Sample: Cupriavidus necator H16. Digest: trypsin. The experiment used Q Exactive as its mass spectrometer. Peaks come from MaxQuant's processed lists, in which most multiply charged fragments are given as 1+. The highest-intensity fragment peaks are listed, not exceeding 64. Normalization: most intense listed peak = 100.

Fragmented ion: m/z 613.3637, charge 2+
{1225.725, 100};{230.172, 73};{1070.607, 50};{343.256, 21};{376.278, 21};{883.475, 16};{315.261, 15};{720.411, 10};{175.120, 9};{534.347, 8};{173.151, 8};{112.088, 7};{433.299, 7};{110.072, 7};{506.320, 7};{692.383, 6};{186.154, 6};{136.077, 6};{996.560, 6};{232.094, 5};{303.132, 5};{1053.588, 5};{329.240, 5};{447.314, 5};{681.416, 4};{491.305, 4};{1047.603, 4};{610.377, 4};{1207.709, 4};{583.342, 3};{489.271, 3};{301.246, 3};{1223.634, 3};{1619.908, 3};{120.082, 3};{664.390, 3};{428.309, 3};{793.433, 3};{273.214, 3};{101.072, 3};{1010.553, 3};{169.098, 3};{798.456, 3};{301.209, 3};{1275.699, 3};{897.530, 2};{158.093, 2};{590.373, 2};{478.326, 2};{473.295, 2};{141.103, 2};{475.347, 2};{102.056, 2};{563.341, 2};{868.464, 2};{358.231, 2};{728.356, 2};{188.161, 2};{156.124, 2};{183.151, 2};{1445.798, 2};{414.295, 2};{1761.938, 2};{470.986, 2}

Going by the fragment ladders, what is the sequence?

Precursor at m/z 613.3637 and 2+, hence neutral mass 1224.713 Da.

y ladder, read from the C-terminal end, beginning with water plus a proton (19.018):
y1 376.278: +357.260 = K(+229.16)
y2 433.299: +57.021 = G
y3 534.347: +101.048 = T
y? 720.411: +186.064 = a gap that could be W, or A + D, or E + G
y? 883.475: +163.064 = Y
Mass difference, last y ion to MH+: 342.25 = L/I with the terminal +229.16

Series: b; read from: N-terminus; start: a proton (1.007):
b1 343.256: +342.249 = L/I with the terminal +229.16
b2 506.320: +163.064 = Y
b3 563.341: +57.021 = G
b4 692.383: +129.042 = a gap consistent with E
b5 793.433: +101.050 = T
Whole peptide (MH+, less water) minus the last b ion: 414.28 = a gap that could be G + K(+229.16)

Combined: (tmt)-LYG[gap 129.042]TGK(tmt). These steps give only the mass of each gap. Read L as L or I.

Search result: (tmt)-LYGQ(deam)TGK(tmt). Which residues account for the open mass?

The gap of 129.042 is Q(deam), calculated 129.043.
Calculated mass 1224.712 Da; observed 1224.713 Da.

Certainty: 0.99
Identified fragments: 1225.725 = prec, 230.172 = intact tag, 343.256 = b1, 376.278 = y1, 883.475 = y6, 315.261 = a1, 720.411 = y5, 534.347 = y3, 433.299 = y2, 506.320 = b2, 692.383 = b4, 136.077 = Imm-Y, 664.390 = a4, 793.433 = b5, 478.326 = a2, 563.341 = b3